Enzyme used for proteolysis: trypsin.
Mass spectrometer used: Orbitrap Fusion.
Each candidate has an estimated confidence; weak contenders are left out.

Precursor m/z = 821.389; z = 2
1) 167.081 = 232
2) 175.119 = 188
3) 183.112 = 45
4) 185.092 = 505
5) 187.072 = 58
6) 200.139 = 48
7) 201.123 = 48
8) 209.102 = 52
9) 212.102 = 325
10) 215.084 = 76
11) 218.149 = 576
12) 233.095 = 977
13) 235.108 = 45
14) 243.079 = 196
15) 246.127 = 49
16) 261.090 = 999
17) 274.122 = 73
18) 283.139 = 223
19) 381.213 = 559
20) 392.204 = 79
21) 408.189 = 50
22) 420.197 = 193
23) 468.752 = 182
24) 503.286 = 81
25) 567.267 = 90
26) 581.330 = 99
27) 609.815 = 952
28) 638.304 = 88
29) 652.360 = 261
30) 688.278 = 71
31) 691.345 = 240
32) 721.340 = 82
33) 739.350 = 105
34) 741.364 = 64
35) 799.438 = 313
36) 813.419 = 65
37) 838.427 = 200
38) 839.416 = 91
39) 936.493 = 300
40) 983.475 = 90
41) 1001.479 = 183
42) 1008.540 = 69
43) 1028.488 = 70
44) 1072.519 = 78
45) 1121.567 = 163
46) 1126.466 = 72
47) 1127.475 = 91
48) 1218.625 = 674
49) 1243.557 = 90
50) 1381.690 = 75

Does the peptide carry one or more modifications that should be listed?
No, none.

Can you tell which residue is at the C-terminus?
K, lysine.

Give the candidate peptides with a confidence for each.
1. EMYPNAHFATVYAK (high, 99%)

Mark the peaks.
218.149 = y2 +AK; 381.213 = y3 +Y; 581.330 = y5 +TV; 652.360 = y6 +A; 799.438 = y7 +F; 936.493 = y8 +H; 468.752 = y8++; 1121.567 = y10 +NA; 1218.625 = y11 +P; 609.815 = y11++; 1381.690 = y12 +Y; 691.345 = y12++; 261.090 = b2 +EM; 200.139 = y2-H2O; 201.123 = y2-NH3; 243.079 = b2-H2O; 688.278 = b6-H2O; 1243.557 = b11-H2O; 233.095 = a2; 209.102 = AH internal; 212.102 = PN internal; 235.108 = YA internal; 283.139 = PNA internal; 420.197 = PNAH internal; 567.267 = PNAHF internal; 638.304 = PNAHFA internal

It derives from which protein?
Xanthine-guanine phosphoribosyltransferase (gpt, Q5LRI5, Ruegeria pomeroyi), residues 120 to 133.

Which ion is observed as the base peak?
The peak at m/z 261.090 is b2: the first 2 residues (EM), charge 1+.